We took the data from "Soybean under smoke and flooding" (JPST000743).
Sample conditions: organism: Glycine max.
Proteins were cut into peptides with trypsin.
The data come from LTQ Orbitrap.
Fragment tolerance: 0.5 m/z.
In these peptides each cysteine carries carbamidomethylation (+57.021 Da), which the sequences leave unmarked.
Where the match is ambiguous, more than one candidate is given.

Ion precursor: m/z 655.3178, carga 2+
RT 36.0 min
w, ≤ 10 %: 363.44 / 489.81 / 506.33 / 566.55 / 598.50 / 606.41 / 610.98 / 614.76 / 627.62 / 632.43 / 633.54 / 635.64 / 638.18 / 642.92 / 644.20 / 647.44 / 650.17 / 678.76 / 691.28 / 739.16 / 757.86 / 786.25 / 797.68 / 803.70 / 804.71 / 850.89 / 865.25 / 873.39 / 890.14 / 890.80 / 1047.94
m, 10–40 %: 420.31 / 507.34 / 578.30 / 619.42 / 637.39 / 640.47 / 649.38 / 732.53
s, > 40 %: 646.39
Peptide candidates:
1) DFNELLASGSEK | 0.50
2) DFNELIASGSEK | 0.50
Precursor neutral mass: 1308.621 Da
Peak annotations, taking the likeliest candidate:
363.44  y3
420.31  y4
507.34  y5
578.30  y6
691.28  y7
506.33  b4
619.42  b5
732.53  b6
803.70  b7
873.39  b8-NH3
646.39  parent-H2O^2